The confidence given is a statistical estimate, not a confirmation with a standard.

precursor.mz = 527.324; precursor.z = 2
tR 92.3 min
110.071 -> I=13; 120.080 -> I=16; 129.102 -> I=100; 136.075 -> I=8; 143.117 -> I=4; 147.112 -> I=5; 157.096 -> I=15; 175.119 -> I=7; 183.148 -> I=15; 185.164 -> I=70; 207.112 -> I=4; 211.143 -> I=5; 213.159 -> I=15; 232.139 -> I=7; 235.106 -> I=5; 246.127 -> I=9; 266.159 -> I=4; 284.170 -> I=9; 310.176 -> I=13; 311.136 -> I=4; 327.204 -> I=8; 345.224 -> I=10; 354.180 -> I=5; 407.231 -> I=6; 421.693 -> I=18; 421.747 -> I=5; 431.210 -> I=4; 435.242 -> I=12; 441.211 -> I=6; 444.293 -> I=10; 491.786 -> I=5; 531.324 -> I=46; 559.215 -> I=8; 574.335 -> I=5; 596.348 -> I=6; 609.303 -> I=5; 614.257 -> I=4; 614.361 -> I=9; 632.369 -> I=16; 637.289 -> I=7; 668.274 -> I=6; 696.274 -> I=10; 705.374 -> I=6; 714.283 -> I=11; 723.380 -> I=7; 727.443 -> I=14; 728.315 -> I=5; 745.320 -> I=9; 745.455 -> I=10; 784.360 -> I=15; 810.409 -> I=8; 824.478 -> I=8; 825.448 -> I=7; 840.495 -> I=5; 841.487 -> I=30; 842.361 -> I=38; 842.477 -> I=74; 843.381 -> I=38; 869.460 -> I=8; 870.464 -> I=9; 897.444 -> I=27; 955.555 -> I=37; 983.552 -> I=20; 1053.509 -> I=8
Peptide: VINIT[Dehydrated]SVLGR
Assignment confidence: medium, 80%
Also possible: other - very low, 20%
Observed mass: 1052.633 Da
Annotated peaks: [(175.12, "y1"), (232.14, "y2"), (345.22, "y3"), (444.29, "y4"), (531.32, "y5"), (614.36, "y6"), (727.44, "y7"), (841.49, "y8"), (213.16, "b2"), (327.20, "b3"), (596.35, "y6-H2O"), (310.18, "b3-NH3"), (185.16, "a2")]

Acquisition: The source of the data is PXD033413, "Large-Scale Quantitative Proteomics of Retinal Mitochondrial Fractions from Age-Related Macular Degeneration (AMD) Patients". The sample under study is from Homo sapiens. Conditions of this sample: material: retinal pigment epithelium, organelle-enriched fraction; clinical group: early AMD (Minnesota Grading System stage 2). Enzymatic digestion was performed using trypsin. Note that the instrument was Orbitrap Fusion Lumos.